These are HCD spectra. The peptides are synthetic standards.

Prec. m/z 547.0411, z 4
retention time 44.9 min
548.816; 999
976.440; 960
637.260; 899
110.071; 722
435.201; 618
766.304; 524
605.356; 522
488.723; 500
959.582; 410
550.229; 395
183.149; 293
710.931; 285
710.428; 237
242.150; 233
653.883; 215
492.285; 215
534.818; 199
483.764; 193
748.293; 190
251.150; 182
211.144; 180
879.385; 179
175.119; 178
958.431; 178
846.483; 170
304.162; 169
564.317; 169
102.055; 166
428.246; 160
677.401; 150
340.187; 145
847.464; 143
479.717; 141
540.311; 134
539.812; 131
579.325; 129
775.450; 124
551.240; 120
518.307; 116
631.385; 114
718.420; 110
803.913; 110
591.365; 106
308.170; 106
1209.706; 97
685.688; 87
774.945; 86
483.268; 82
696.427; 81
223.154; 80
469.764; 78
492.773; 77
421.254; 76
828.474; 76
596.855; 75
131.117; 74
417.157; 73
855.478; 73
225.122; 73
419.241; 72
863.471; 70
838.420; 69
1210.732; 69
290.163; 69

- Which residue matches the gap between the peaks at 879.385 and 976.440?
  The separation is 97.055, consistent with proline (P) at residue mass 97.053.

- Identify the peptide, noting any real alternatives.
  * IQIHSPLGIHIPLESDMER [high]

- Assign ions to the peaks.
  102.055 = imm. E, 110.071 = imm. H, 175.119 = y1, 183.149 = PL-28 internal, 211.144 = PL internal, 223.154 = IH-28 internal, 225.122 = b2-17, 242.150 = b2, 251.150 = IH internal, 290.163 = b5^2+, 304.162 = y2, 308.170 = GIH internal, 340.187 = PLE internal, 421.254 = LGIH internal, 435.201 = y3, 479.717 = y8-18^2+, 488.723 = y8^2+, 518.307 = PLGIH internal, 539.812 = b10-18^2+, 540.311 = b10-18^2+ M+1, 548.816 = b10^2+, 550.229 = y4, 579.325 = b5, 605.356 = b11^2+, 637.260 = y5, 653.883 = b12^2+, 710.428 = b13^2+, 710.931 = b13^2+ M+1, 748.293 = y6-18, 766.304 = y6, 774.945 = b14^2+, 775.450 = b14^2+ M+1, 803.913 = y14^2+, 828.474 = b8-18, 838.420 = y15-18^2+, 846.483 = b8, 879.385 = y7, 958.431 = y8-18, 976.440 = y8, 1209.706 = b11

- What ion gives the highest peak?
  m/z 548.816 is due to b10^2+, that is, the first 10 residues (IQIHSPLGIH), charge 2+.

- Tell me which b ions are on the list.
  b2, b5, b8, b10, b11, b12, b13 and b14.